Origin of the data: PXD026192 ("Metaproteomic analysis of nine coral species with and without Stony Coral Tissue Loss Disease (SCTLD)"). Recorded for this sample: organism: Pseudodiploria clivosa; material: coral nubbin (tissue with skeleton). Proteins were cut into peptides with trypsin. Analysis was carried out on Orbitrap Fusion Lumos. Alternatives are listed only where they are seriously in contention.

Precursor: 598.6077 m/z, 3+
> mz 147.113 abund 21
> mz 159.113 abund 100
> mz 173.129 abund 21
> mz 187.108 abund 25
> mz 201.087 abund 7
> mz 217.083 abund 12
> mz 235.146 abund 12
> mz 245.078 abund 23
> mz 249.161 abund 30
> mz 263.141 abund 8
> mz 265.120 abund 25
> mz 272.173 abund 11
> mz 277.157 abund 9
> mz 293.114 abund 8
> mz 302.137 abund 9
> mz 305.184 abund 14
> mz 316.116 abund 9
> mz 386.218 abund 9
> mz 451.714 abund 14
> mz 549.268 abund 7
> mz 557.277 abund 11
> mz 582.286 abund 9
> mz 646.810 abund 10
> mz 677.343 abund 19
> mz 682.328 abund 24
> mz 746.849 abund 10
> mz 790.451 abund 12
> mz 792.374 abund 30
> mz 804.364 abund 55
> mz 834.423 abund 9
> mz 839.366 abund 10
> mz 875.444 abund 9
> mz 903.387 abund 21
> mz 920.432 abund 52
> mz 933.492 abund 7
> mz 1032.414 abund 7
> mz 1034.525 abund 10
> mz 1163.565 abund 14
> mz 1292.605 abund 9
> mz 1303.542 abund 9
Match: SVDEAEEEN[Deamidated]TRLN[Deamidated]ASK 0.98
Monoisotopic mass: 1792.7963 Da
Share of listed intensity explained: 53%
Bonds covered: 9 of 15
Measured neutral mass: 1792.801 Da
Order not shown by the fragments: S1-V2, E8-N9, T10-N13, A14-S15
Fragment matches:
147.113: y1
159.113: a2
187.108: b2
201.087: int EA
217.083: int N[Deamidated]T
245.078: int DE
302.137: b3
305.184: y3
316.116: int DEA
582.286: y10^2+
646.810: y11^2+
682.328: y12^2+
746.849: y13^2+
790.451: y7
804.364: y14^2+
1034.525: y9
1163.565: y10
1292.605: y11